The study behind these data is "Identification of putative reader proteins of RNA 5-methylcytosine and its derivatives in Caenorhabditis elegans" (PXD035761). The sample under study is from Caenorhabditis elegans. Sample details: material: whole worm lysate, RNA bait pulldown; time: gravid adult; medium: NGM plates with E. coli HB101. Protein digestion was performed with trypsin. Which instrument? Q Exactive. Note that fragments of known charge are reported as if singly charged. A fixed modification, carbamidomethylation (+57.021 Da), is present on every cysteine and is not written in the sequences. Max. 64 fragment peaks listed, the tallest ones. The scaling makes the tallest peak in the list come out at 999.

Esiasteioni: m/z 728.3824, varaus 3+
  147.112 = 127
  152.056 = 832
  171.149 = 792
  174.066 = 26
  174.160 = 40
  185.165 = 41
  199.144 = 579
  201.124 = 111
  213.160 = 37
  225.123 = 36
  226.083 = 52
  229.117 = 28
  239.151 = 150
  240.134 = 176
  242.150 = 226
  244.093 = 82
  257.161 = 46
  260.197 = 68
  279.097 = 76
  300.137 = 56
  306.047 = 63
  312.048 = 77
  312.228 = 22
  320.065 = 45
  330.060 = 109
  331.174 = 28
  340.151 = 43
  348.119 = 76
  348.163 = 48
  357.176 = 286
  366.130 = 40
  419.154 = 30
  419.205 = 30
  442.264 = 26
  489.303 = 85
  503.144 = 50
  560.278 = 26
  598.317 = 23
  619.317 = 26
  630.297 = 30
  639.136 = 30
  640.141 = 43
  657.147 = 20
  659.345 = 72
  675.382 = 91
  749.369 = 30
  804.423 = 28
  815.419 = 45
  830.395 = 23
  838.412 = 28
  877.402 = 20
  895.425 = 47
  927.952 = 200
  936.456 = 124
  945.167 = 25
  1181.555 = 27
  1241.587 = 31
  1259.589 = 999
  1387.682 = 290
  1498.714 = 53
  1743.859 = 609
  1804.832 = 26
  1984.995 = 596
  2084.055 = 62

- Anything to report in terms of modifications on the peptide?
  The answer is no.

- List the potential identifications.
  VVLQDIQKPENDEWGTALK
Confidence: firm

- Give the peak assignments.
  147.112 → y(1)
171.149 → a(2)
185.165 → internal-VL-CO
199.144 → b(2)
201.124 → internal-DI-CO
213.160 → internal-VL
229.117 → internal-DI
242.150 → internal-LQ
244.093 → internal-QD
257.161 → internal-QK
260.197 → y(2)
312.228 → b(3)
357.176 → internal-LQD
489.303 → y(5)
630.297 → y(11)^2
675.382 → y(6)
749.369 → y(13)-H2O^2
804.423 → y(7)
927.952 → y(16)-NH3^2
936.456 → y(16)^2
1241.587 → y(11)-H2O
1259.589 → y(11)
1387.682 → y(12)
1498.714 → y(13)-NH3
1743.859 → y(15)
1984.995 → y(17)
2084.055 → y(18)